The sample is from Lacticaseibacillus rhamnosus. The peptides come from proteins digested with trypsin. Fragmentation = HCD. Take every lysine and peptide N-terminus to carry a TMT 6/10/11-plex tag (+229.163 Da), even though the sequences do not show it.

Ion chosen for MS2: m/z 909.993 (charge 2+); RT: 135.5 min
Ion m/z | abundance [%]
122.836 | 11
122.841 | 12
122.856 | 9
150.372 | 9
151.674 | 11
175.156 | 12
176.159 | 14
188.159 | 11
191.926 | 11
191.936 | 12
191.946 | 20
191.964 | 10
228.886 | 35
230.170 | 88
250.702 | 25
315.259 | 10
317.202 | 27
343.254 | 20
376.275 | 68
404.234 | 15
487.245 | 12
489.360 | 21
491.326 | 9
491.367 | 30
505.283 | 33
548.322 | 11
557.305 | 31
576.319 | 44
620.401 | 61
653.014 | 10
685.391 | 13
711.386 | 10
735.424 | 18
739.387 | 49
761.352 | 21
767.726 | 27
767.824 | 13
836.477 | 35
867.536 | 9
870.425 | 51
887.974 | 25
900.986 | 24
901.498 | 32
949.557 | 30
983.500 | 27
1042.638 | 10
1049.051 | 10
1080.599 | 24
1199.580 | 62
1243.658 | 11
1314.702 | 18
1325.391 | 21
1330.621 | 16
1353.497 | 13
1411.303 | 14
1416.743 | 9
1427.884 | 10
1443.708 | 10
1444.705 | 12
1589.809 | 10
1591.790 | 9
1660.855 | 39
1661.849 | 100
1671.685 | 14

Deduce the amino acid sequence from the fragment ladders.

With a charge of 2+, the precursor at m/z 909.993 amounts to 1817.971 Da as a neutral molecule.

y series from the C-terminal end, starting value H2O + H+ (19.018):
y1 376.275: +357.257 = K(+229.16)
y2 489.360: +113.085 = L/I
y3 620.401: +131.041 = M
y4 735.424: +115.023 = D
y5 836.477: +101.053 = T
y6 949.557: +113.080 = L/I
y7 1080.599: +131.042 = M
y8 1243.658: +163.059 = Y
y9 1314.702: +71.044 = A
MH+ - last y ion: 504.28 = perhaps F + Q, or M(+15.99) + Q, after taking off the terminal +229.16 (order unknown)

In the b series, reading runs from the N-terminus and begins at a proton (1.007):
b1 317.202: +316.195 = S with the terminal +229.16
b2 404.234: +87.032 = S
b3 505.283: +101.049 = T
b4 576.319: +71.036 = A
b5 739.387: +163.068 = Y
b6 870.425: +131.038 = M
b7 983.500: +113.075 = L/I
b9 1199.580: +216.080 = perhaps C + L/I, or D + T, or E + S (order unknown)
b10 1330.621: +131.041 = M
b11 1443.708: +113.087 = L/I
How far from the last b ion to MH+ minus water? 357.26 = K(+229.16)

The sequence assigned to this spectrum is SSTAYMITDMLK, and its computed mass is 1817.967 Da. The steps do not tell L from I, so the letters chosen there are not shown by the ladders.

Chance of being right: 0.99
Peak assignments:
230.17: whole tag
317.20: b1
376.28: y1
404.23: b2
489.36: y2
505.28: b3
548.32: a4
576.32: b4
620.40: y3
711.39: a5
735.42: y4
739.39: b5
836.48: y5
870.43: b6
900.99: p-18^2
949.56: y6
983.50: b7
1080.60: y7
1199.58: b9
1243.66: y8
1314.70: y9
1330.62: b10
1443.71: b11
1444.71: b11 13C